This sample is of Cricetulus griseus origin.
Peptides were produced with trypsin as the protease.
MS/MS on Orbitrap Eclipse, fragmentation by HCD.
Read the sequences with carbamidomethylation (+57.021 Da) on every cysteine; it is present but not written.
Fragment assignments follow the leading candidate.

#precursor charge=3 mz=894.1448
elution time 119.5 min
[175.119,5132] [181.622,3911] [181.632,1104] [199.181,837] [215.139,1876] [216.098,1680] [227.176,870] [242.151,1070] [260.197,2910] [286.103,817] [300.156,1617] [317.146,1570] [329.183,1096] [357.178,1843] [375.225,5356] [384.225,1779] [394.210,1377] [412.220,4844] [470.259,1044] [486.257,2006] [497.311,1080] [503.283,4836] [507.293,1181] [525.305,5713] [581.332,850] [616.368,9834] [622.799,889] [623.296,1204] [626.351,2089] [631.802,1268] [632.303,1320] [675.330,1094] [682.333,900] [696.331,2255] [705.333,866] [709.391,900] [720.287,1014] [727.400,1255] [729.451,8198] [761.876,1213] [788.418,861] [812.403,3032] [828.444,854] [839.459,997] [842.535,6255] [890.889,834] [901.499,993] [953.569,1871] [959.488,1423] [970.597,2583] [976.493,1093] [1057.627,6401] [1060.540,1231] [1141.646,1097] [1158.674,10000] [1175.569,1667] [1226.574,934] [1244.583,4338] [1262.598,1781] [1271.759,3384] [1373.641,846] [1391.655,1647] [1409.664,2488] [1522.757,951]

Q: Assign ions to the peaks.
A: y2 (260.197), y3 (375.225), y4 (503.283), y5 (616.368), y6 (729.451), y7 (842.535), y8 (970.597), y9 (1057.627), y10 (1158.674), y11 (1271.759), b5 (412.220), b6 (525.305), b7 (626.351), b8 (727.400), b9 (828.444), b10 (959.488), b11 (1060.540), b12 (1175.569), b13 (1262.598), b14 (1409.664), b15 (1522.757), y4-NH3 (486.257), y8-NH3 (953.569), y10-NH3 (1141.646), b5-H2O (394.210), b6-H2O (507.293), b8-H2O (709.391), b13-H2O (1244.583), b14-H2O (1391.655), a5 (384.225), a6 (497.311), internal-LL-CO (199.181), internal-IT (215.139), internal-SQ (216.098), internal-LL (227.176), internal-QL (242.151), internal-TSQ (317.146), internal-SQL (329.183), internal-LQD (357.178), internal-LLQD (470.259)

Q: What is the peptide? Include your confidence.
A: GPTGVITTTMTDSFLTSQLLLQDLK (0.90); alternatively PGTGVITTTMTDSFLTSQLLLQDLK (0.05)

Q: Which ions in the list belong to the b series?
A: b5, b6, b7, b8, b9, b10, b11, b12, b13, b14 and b15.

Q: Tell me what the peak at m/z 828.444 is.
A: What appears at m/z 828.444 is b9, namely the first 9 residues (GPTGVITTT), charge 1+.

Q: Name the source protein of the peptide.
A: NADPH:adrenodoxin oxidoreductase, mitochondrial (Fdxr, A0A8C2LAK7), residues 404 to 428 (not unique: other genes encoding it, 1).

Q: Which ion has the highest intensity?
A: m/z 1158.674 is y10: the last 10 residues (TSQLLLQDLK), charge 1+.